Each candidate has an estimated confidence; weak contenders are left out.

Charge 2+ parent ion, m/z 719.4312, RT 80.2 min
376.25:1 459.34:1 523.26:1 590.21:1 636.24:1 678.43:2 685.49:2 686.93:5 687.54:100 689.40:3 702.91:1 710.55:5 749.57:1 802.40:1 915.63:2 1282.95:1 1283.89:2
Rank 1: [TMT6plex]-SSWVLLM[Oxidation]K[TMT6plex]
Probability: 0.90
Error: +0.8 ppm
Explained intensity: 10%
Bonds covered: 3 of 7
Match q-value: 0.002
Protein's organism: Homo sapiens
Measured neutral mass: 1436.848 Da
Peptide ends: one end was not made by the enzyme
What each peak is: y(2) at 523.26, b(4) at 689.40, parent-H2O++ at 710.55, b(5) at 802.40, b(6) at 915.63

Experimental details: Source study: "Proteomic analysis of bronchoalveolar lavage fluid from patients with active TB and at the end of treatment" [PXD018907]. The sample was taken from Homo sapiens. Experimental condition: material: bronchoalveolar lavage fluid supernatant; mixed groups: active TB pretreatment and end of treatment in one TMT set; extract: albumin and IgG depleted, C18 StageTip fractionated peptides; fraction: fraction 10. Protein digestion was performed with trypsin. Acquisition details: instrument Orbitrap Fusion Lumos, fragmentation CID. Fragments were measured at unit resolution, so match them within 0.5 m/z.